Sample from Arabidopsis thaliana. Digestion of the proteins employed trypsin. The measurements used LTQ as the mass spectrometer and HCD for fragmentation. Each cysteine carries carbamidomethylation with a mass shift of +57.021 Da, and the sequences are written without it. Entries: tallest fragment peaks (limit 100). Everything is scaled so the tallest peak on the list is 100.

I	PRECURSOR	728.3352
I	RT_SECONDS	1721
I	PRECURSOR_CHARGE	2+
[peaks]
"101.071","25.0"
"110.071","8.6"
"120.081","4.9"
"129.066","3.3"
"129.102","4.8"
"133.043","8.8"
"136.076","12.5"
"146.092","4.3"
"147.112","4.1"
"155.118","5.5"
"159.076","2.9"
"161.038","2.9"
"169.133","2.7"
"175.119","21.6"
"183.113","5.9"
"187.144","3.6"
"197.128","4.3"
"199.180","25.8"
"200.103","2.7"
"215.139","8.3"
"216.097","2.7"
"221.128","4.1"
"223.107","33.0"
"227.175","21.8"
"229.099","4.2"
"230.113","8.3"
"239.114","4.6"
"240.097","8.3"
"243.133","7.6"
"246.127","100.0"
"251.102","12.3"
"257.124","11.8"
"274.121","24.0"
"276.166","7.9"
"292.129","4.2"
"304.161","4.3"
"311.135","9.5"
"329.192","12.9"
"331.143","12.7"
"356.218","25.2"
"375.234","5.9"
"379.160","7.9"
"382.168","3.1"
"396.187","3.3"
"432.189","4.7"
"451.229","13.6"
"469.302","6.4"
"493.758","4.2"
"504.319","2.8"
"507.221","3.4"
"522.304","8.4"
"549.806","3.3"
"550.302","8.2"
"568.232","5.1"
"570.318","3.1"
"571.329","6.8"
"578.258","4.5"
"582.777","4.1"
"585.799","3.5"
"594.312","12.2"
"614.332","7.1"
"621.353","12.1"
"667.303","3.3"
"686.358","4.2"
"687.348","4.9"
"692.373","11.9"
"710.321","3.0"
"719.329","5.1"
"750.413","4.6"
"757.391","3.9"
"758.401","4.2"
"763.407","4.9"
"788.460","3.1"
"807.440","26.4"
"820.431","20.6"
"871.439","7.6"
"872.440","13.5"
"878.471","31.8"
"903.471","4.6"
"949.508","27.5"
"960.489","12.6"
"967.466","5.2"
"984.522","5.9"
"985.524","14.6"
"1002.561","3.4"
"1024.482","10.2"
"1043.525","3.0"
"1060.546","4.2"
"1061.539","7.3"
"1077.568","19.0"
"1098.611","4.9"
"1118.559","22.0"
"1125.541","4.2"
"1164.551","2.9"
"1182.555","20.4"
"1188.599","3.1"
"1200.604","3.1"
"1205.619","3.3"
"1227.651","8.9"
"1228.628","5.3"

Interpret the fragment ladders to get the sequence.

For the precursor at m/z 728.3352 in charge state 2+, the neutral mass is 1454.656 Da.

y ions in order from the C-terminus, measured from water plus a proton (19.018):
y1 175.119: +156.101 = R
y2 304.161: +129.042 = E
y3 451.229: +147.068 = F
y4 550.302: +99.073 = V
y6 692.373: +142.071 = perhaps A + A
y7 763.407: +71.034 = A
y8 820.431: +57.024 = G
y9 967.466: +147.035 = M(+15.99)
y10 1024.482: +57.016 = G
y11 1125.541: +101.059 = T
y12 1182.555: +57.014 = G
MH+ exceeds the last y ion by 273.11, corresponding to a gap that could be C(+57.02) + L/I, or S + W

The b-ion series, read from the N-terminus, with a start of 1.007 (one proton):
b2 274.121: +273.114 = a gap that could be C(+57.02) + L/I, or S + W
b3 331.143: +57.022 = G
b4 432.189: +101.046 = T

Partial sequence: [273.114]GTGM(+15.99)GA[142.071]VFER.

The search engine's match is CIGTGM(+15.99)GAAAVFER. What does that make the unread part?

C(+57.02)I accounts for the 273.114 gap (calc. 273.115).
AA accounts for the 142.071 gap (calc. 142.074).
Calculated mass 1454.665 Da; observed 1454.656 Da.

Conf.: 0.90
Fragment ions: 246.127 [a2], 274.121 [b2], 1118.559 [y12-CH4SO], 175.119 [y1], 820.431 [y8], 1182.555 [y12], 451.229 [y3], 331.143 [b3], 960.489 [y10-CH4SO], 692.373 [y6], 1024.482 [y10], 133.043 [a1], 550.302 [y4], 1061.539 [y11-CH4SO], 967.466 [y9], 719.329 [parent-H2O 2+], 763.407 [y7], 120.081 [Imm-F], 432.189 [b4], 903.471 [y9-CH4SO], 304.161 [y2], 1125.541 [y11], 582.777 [y12-H2O 2+], 1164.551 [y12-H2O], 200.103 [int. GAA], 216.097 [int. GTG]